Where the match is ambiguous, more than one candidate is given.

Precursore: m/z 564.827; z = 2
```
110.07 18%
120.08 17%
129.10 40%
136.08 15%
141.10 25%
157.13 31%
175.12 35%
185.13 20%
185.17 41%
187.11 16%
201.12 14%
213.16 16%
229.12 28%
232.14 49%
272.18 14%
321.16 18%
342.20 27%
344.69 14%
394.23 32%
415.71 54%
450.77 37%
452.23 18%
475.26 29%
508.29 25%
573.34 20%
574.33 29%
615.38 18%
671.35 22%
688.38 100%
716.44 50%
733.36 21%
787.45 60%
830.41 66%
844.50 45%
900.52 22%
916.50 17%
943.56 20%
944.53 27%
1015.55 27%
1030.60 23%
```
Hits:
* LDIVNVKDGR | 99%
Mods: none | Elemental formula: C48H85N15O16 | Calculated mass: 1127.6299 Da | Intensity explained: 51% | Backbone bonds with an ion: 8 of 9 | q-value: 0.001 | Precursor neutral mass: 1127.639 Da | Cleavage: one end was not made by the enzyme | Stretches of unproven order: K7-D8
Annotation: 688.38 is y_6 | 787.45 is y_7 | 232.14 is y_2 | 185.17 is internal IV-CO | 450.77 is y_8++ | 175.12 is y_1 | 394.23 is y_7++ | 574.33 is y_5 | 475.26 is y_4 | 229.12 is b_2 | 1015.55 is y_9 | 342.20 is b_3 | 508.29 is y_9++ | 900.52 is y_8 | 671.35 is y_6-NH3 | 213.16 is internal IV | 344.69 is y_6++ | 201.12 is a_2

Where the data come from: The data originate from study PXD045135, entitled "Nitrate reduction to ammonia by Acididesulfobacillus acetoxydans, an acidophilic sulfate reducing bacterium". This one is from Acididesulfobacillus acetoxydans. Sample details: strain: DSM 29876; material: cells; medium: anoxic basal medium with glycerol and yeast extract; time: mid-exponential phase; treatment: nitrate as electron acceptor (20 mM nitrate). Cleavage enzyme: trypsin. Measured on Orbitrap Exploris 480 (HCD).